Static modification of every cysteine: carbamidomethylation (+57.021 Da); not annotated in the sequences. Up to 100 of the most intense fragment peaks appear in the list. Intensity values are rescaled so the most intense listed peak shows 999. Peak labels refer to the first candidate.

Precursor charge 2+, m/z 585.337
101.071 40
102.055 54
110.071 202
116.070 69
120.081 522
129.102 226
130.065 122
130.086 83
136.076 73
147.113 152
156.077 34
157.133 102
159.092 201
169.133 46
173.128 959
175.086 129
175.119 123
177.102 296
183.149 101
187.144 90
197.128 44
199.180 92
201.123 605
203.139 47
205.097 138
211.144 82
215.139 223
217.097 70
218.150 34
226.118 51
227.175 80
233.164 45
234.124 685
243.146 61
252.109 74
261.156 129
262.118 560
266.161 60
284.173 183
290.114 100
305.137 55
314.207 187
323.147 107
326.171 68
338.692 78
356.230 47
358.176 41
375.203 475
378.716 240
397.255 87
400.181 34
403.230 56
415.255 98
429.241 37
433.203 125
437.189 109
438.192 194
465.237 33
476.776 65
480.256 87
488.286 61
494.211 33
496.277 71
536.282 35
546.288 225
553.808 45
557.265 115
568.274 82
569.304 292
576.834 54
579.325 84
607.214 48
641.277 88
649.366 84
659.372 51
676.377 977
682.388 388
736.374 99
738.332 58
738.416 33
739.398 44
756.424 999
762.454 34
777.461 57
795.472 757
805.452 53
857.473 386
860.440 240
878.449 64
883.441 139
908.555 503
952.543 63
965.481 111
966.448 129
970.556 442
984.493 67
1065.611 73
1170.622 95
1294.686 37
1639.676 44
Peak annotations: imm H (110.071), imm F (120.081), y1-H2O (129.102), y1-NH3 (130.086), y1 (147.113), a2 (234.124), b2 (262.118), y2-H2O (266.161), y2 (284.173), b3-NH3 (358.176), b3 (375.203), y3 (397.255), b4 (488.286), y5 (569.304), y6 (682.388), y7-H2O (777.461), y7 (795.472), y8 (908.555)
Peptide candidates: {"NFILLGDIHK": 0.99}
Calculated mass: 1168.6604 Da | Intensity explained: 32% | Backbone bonds with an ion: 7 of 9 | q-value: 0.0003 | Neutral mass: 1168.659 Da | Order taken from the database: N1-F2, G6-D7

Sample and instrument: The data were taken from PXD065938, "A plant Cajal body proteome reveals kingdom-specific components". The sample material stems from Nicotiana benthamiana. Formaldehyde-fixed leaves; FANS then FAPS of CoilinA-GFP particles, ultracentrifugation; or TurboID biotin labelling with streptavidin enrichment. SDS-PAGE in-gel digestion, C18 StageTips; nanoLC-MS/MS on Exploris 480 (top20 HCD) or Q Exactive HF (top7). The proteins were cleaved with trypsin. These are deconvoluted peaks, so an ion of higher charge, the precursor included, can appear at its 1+ m/z.